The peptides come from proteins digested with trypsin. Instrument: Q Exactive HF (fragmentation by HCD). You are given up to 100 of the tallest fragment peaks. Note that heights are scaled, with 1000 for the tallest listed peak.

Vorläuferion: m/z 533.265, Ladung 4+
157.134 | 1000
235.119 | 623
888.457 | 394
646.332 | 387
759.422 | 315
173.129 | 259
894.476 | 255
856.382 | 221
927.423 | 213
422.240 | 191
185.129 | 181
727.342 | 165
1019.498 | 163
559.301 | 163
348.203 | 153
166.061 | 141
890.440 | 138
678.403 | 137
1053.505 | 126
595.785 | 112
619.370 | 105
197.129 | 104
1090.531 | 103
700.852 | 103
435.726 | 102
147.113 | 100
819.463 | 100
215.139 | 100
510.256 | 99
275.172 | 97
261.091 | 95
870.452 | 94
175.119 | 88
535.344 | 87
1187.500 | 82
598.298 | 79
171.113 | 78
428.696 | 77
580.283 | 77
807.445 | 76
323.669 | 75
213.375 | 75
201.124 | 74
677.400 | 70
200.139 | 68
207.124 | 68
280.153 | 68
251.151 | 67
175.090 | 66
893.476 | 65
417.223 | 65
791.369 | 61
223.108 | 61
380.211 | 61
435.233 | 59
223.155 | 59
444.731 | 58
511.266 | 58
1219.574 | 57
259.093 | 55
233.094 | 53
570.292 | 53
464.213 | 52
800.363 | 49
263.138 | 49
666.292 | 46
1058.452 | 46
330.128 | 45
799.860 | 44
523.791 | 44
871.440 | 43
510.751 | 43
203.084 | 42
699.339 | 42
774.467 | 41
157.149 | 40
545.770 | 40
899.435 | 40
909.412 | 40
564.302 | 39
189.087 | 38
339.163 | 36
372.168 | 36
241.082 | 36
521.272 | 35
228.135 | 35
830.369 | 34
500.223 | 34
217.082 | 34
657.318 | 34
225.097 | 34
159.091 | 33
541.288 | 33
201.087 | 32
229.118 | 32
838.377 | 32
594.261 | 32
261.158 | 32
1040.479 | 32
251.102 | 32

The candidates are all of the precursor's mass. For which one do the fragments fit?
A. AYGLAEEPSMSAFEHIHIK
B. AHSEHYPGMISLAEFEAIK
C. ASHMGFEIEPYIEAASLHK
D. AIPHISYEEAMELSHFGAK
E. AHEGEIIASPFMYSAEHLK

Answer: D, AIPHISYEEAMELSHFGAK. The b and y ion matches total 2 for A, 1 for B, 1 for C, 18 for D and 2 for E.

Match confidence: secure
Peaks accounted for: y1+ (147.113); a2+ (157.134); b2+ (185.129); y2-H2O+ (200.139); y2-NH3+ (201.124); y3+ (275.172); y5++ (280.153); y6++ (323.669); int. EEA (330.128); int. IPH (348.203); int. SHF (372.168); y7++ (380.211); y4+ (422.240); int. PHIS (435.233); y8-H2O++ (435.726); y8++ (444.731); y9++ (510.256); y10++ (545.770); y5+ (559.301); int. PHISY (598.298); y6+ (646.332); y12-NH3++ (666.292); int. PHISYE (727.342); y7+ (759.422); y14++ (799.860); y14++ 13C (800.363); y8-H2O+ (870.452); y8-NH3+ (871.440); y8+ (888.457); y9+ (1019.498); y10+ (1090.531); y11+ (1219.574)